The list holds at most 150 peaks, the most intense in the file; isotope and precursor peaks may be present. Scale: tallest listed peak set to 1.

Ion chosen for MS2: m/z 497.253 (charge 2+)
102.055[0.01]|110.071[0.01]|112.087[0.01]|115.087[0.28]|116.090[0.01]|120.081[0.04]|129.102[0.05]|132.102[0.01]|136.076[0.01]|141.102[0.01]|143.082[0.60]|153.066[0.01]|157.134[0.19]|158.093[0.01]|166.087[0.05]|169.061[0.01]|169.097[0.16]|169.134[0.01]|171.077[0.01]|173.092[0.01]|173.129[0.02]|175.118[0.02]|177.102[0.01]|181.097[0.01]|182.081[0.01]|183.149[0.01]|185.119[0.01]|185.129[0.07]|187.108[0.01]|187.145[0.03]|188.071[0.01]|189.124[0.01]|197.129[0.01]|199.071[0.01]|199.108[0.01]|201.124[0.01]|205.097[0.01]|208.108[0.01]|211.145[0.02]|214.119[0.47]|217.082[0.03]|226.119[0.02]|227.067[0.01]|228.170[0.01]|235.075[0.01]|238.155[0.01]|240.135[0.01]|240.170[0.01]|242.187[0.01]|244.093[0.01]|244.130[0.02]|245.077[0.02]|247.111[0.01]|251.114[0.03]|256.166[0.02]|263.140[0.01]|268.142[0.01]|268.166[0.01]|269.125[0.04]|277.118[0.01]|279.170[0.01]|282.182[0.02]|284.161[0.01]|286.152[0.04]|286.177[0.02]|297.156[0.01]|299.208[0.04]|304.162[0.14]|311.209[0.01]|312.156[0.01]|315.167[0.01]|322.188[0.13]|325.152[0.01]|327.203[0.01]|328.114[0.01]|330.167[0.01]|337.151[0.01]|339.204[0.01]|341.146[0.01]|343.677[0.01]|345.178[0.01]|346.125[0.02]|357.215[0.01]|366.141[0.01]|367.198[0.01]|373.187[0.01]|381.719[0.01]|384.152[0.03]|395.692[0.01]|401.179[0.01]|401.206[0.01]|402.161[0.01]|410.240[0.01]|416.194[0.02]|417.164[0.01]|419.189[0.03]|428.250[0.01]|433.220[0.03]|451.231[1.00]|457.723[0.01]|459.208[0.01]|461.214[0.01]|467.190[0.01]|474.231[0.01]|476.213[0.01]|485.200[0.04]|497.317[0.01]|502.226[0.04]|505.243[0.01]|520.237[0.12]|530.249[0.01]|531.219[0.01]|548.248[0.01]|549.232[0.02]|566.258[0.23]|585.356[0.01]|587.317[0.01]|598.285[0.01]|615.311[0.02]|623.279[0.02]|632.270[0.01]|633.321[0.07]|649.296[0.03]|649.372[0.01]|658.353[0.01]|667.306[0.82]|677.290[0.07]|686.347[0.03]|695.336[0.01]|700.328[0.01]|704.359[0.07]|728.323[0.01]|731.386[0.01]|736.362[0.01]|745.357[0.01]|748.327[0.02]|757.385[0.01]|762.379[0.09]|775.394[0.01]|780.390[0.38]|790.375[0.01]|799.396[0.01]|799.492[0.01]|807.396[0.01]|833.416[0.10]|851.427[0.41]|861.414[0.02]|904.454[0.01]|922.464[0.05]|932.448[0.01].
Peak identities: y1 at 166.087 | y2 at 322.188 | y3 at 451.231 | y4 at 566.258 | y5 at 667.306 | y6 at 780.390 | y7 at 851.427 | y8 at 922.464 | b2 at 143.082 | b3 at 214.119 | b4 at 327.203 | b5 at 428.250 | y3-18 at 433.220 | y4-18 at 548.248 | y4-17 at 549.232 | y5-18 at 649.296 | y5-18(2+) at 325.152 | y6-18 at 762.379 | y7-18 at 833.416 | y8-18 at 904.454 | b5-18 at 410.240 | a2 at 115.087 | a4 at 299.208 | int AL-28 at 157.134 | int AL at 185.129 | int TD-18 at 199.071 | int TD at 217.082 | int DE-18 at 227.067 | int DE at 245.077 | int AAL at 256.166 | int ER-18 at 268.142 | int ALT-18 at 268.166 | int ER at 286.152 | int ALT at 286.177 | int LTD-18 at 312.156 | int TDE-18 at 328.114 | int LTD at 330.167 | int TDE at 346.125 | int AALT at 357.215 | int DER at 401.179 | int ALTD at 401.206 | int LTDE at 459.208 | int TDER at 502.226 | E immonium at 102.055 | R-17 immonium at 112.087 | F immonium at 120.081 | a2 iso1 at 116.090
Putative peptide: AAALTDERF
How sure: secure
Lower-ranked matches: nothing close
Modifications: none
Monoisotopic mass: 992.4927 Da
Explained intensity: 77%
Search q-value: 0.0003
Protein: NUC153 domain-containing protein (CELE_F58B3.4, Q20969)
Protein's organism: Caenorhabditis elegans
Measured neutral mass: 992.491 Da
Order taken from the database: none

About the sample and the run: The specimen is from Caenorhabditis elegans. Conditions of this sample: strain: syp-4::ha(ie29); gfp::cosa-1(meIs8); genotype: HA-tagged SYP-4, GFP-tagged COSA-1; material: meiotic nuclei from germline; time: young adult (48 hours after L1); medium: peptone-enriched nematode growth medium with E. coli OP50; treatment: bait: anti-HA antibody (SYP-4::HA); extract: anti-HA immunoprecipitation, in-gel digestion. Protein cleavage by chymotrypsin.